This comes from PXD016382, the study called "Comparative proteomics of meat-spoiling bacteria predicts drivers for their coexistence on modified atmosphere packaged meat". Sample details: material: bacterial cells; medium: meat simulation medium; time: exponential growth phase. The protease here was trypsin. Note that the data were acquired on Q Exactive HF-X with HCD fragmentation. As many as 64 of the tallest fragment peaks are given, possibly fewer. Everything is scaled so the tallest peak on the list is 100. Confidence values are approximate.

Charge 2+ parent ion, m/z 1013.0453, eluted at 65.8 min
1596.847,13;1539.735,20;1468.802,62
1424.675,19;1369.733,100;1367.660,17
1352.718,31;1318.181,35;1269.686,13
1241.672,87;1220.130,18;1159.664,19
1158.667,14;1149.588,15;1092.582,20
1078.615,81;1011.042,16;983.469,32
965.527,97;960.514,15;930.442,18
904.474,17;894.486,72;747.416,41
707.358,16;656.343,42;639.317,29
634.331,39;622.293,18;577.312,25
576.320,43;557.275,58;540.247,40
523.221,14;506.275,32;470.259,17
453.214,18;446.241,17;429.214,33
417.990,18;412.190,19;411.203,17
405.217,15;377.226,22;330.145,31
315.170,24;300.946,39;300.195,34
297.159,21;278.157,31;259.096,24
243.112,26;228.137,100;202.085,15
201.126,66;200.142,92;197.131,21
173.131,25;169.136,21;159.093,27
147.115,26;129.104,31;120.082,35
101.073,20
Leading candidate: NLSNQVQYLAFLQEVMK, probability 0.99
Explained intensity: 70%; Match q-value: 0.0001; Measured neutral mass: 2024.076 Da; Residues whose order the peaks leave open: N1-L2
Interpreted peaks: 147.115 -> y1; 278.157 -> y2; 377.226 -> y3; 506.275 -> y4; 634.331 -> y5; 747.416 -> y6; 894.486 -> y7; 965.527 -> y8; 1078.615 -> y9; 1241.672 -> y10; 1369.733 -> y11; 1468.802 -> y12; 228.137 -> b2; 315.170 -> b3; 429.214 -> b4; 557.275 -> b5; 656.343 -> b6; 129.104 -> y1-H2O; 1352.718 -> y11-NH3; 297.159 -> b3-H2O; 411.203 -> b4-H2O; 412.190 -> b4-NH3; 540.247 -> b5-NH3; 639.317 -> b6-NH3; 930.442 -> b8-NH3; 200.142 -> a2; 173.131 -> int. LS-CO; 201.126 -> int. LS; 202.085 -> int. SN; 243.112 -> int. NQ; 330.145 -> int. SNQ; 405.217 -> int. QYL; 101.073 -> Imm-Q; 120.082 -> Imm-F